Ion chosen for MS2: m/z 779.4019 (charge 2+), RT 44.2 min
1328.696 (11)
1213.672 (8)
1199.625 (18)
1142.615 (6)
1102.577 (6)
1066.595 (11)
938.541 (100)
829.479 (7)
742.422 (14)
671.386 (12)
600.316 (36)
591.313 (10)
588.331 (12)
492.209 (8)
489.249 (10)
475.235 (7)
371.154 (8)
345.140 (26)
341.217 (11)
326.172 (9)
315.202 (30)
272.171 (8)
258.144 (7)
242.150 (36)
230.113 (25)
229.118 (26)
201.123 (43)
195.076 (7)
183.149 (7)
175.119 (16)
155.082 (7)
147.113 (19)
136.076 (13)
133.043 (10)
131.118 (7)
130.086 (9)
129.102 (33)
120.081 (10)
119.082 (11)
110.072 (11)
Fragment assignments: 175.12 y(1) | 272.17 y(2) | 671.39 y(7) | 742.42 y(8) | 938.54 y(10) | 1066.60 y(11) | 1213.67 y(12) | 1328.70 y(13) | 230.11 b(2) | 345.14 b(3) | 492.21 b(4) | 120.08 imm. F
Proposed peptide: TQDFQPVAGGITAPR, very strong
PTMs: none
Elemental formula: C68H108N20O22
Calculated monoisotopic mass: 1556.7947 Da
Precursor mass error: -3.5 ppm
Bond coverage: 8 of 14
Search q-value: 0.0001
From protein: Arginine biosynthesis bifunctional protein ArgJ (argJ, Q2RG63)
Location: 2-16
Neutral mass: 1556.789 Da
Order not fixed by the main ion series: T1-Q2, P6-V7, G9-A13

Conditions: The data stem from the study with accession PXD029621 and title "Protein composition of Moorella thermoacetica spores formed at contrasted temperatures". The sample was sourced from Moorella thermoacetica ATCC 39073. The sample: strain: ATCC 39073; material: spores; treatment: sporulation at 55 °C; medium: meat liver agar; extract: total spore protein extract. Protease used: trypsin. MS/MS on Exactive Plus, fragmentation by HCD.